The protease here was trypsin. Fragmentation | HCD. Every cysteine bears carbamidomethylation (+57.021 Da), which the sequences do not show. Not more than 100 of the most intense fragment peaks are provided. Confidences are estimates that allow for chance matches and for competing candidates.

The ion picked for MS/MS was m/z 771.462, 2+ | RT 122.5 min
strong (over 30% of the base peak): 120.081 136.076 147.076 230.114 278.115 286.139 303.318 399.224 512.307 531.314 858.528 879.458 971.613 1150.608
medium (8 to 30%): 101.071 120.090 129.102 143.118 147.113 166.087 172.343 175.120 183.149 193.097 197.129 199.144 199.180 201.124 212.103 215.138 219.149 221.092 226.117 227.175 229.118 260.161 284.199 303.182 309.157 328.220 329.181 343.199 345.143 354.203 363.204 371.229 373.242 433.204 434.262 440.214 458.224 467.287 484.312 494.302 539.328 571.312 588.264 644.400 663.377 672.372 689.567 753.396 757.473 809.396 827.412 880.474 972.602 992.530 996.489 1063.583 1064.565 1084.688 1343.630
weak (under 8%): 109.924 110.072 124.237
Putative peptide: LDTQLITLLPSSLK (confident)
Monoisotopic mass: 1540.9076 Da
Bonds covered: 9 of 13
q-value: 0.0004
Assignments: 147.11 is y1, 434.26 is y4, 531.31 is y5, 644.40 is y6, 757.47 is y7, 858.53 is y8, 971.61 is y9, 1084.69 is y10, 229.12 is b2, 458.22 is b4, 571.31 is b5, 129.10 is y1-H2O, 440.21 is b4-H2O, 201.12 is a2, 343.20 is int TQL, 345.14 is int DTQ, 101.07 is immonium Q